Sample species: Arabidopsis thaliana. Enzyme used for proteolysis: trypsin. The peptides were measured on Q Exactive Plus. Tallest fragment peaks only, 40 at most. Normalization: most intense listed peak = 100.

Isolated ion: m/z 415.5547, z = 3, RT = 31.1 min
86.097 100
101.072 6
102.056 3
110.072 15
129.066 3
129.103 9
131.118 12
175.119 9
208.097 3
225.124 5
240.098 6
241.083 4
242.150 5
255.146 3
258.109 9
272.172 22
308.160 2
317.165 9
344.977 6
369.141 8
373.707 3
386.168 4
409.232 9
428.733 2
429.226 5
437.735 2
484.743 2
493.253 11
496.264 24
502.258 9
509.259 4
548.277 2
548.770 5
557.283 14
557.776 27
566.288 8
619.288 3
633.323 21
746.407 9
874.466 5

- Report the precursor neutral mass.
  Computed: 1243.642 Da. Method: (m/z − 1.00728) × 3.

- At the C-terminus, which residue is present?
  Arginine, symbol R.

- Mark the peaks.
    86.097 imm. L/I
  101.072 imm. Q
  102.056 imm. E
  110.072 imm. H
  175.119 y1
  225.124 b2-NH3
  240.098 int(QE-H2O)
  242.150 b2
  255.146 y2-NH3
  258.109 int(QE)
  272.172 y2
  308.160 y5-H2O²⁺
  317.165 y5²⁺
  373.707 y6²⁺
  386.168 int(QEQ)
  409.232 y3
  428.733 y7-H2O²⁺
  429.226 y7-NH3²⁺
  437.735 y7²⁺
  493.253 y8-H2O²⁺
  496.264 y4
  502.258 y8²⁺
  557.283 y9-H2O²⁺
  557.776 y9-NH3²⁺
  566.288 y9²⁺
  633.323 y5
  746.407 y6
  874.466 y7

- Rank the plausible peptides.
  IQEQLHSHPR (prob. 99%)

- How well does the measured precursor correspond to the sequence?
  The m/z should be 415.5547 in theory, so the error is +0.1 ppm.

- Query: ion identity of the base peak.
  m/z 86.097 is assigned as imm. L/I, that is, the immonium ion of leucine or isoleucine.